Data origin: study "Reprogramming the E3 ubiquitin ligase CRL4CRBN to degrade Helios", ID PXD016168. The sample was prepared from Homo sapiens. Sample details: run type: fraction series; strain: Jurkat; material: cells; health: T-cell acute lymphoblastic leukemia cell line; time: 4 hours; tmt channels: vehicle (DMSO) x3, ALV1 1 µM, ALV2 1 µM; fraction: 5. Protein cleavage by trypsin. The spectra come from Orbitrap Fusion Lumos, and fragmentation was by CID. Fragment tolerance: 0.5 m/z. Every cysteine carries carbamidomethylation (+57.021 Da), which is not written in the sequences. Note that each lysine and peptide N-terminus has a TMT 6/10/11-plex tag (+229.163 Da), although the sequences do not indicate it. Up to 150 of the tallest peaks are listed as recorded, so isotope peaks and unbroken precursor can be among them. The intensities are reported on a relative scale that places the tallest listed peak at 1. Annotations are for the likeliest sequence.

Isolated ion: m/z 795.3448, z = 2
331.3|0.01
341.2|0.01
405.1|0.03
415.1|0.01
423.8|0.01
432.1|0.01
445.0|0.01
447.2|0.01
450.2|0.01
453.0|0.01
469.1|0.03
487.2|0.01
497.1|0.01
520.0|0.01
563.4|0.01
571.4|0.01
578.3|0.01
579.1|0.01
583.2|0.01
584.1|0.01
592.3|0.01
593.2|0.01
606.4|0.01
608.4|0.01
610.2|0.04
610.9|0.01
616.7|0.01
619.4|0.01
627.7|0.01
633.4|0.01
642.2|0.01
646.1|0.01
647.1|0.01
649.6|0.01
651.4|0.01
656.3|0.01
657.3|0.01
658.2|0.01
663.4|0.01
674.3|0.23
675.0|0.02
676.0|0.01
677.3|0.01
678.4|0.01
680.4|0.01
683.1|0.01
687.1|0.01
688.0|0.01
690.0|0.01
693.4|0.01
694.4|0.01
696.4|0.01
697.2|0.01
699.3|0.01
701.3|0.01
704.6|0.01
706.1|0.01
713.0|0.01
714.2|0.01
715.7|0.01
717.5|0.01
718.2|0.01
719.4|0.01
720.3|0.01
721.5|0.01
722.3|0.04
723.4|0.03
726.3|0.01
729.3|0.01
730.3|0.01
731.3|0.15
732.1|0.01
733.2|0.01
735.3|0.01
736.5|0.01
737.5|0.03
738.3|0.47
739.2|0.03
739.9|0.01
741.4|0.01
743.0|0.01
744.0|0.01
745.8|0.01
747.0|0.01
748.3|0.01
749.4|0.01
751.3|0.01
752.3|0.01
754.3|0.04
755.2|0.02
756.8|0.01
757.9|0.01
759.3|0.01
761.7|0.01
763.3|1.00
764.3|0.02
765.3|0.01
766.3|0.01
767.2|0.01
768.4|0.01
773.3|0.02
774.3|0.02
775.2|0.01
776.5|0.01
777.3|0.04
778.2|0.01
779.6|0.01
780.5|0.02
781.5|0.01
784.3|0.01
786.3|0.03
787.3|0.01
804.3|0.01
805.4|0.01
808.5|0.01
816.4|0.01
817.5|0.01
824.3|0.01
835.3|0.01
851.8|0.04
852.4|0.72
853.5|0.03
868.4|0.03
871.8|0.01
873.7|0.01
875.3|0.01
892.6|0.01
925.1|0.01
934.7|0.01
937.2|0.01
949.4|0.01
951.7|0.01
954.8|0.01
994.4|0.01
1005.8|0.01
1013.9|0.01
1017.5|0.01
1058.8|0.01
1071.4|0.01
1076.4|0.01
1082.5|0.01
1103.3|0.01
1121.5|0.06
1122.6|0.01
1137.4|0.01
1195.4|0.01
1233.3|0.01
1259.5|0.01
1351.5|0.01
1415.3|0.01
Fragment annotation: y3 at 469.1, y6 at 738.3, b5 at 737.5, b6 at 852.4, b9 at 1121.5, parent-H2O++ at 786.3, y6 M+1 at 739.2, b6 M+1 at 853.5, b9 M+1 at 1122.6
First choice: TTSSMDPGDM[+15.9949]M[+15.9949]R (0.90)
PTMs: oxidation on M10 and oxidation on M11
Monoisotopic mass: 1588.6734 Da
Precursor error: +1.0 ppm
Bonds covered: 3 of 11
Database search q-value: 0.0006
Source protein: MAP/microtubule affinity-regulating kinase 3 (MARK3, P27448)
Protein positions: 666-677
Residues whose order the peaks leave open: T1-M5, P7-D9, M10-R12